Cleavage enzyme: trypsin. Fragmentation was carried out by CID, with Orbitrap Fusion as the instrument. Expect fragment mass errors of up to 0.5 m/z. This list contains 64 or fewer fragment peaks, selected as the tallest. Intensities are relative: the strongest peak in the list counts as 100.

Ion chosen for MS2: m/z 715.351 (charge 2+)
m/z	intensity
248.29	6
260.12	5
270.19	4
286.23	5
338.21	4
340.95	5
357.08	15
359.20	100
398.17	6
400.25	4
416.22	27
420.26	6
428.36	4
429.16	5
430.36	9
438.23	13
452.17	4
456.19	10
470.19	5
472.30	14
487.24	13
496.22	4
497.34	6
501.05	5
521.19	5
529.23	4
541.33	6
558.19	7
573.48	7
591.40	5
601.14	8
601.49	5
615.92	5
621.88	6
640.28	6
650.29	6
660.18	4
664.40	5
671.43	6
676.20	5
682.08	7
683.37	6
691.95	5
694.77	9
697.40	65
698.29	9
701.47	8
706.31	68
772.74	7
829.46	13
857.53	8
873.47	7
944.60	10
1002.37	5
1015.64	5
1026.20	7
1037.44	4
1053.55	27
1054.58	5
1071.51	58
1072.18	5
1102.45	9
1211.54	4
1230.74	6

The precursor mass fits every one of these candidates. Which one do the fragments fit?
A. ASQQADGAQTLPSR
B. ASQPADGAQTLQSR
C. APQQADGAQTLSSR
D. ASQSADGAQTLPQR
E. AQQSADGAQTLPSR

E, AQQSADGAQTLPSR. Tally of matched b and y ions: 11 for A, 2 for B, 1 for C, 2 for D and 14 for E.

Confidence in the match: 99%
Ions assigned: y3 359.20; b4-NH3 398.17; y4 472.30; y5 573.48; b6 601.14; y12++ 615.92; b7-H2O 640.28; y6-H2O 683.37; y6 701.47; parent-H2O++ 706.31; y8 829.46; b9 857.53; y9 944.60; y10 1015.64; b11-H2O 1053.55; b11 1071.51; y11 1102.45; y12 1230.74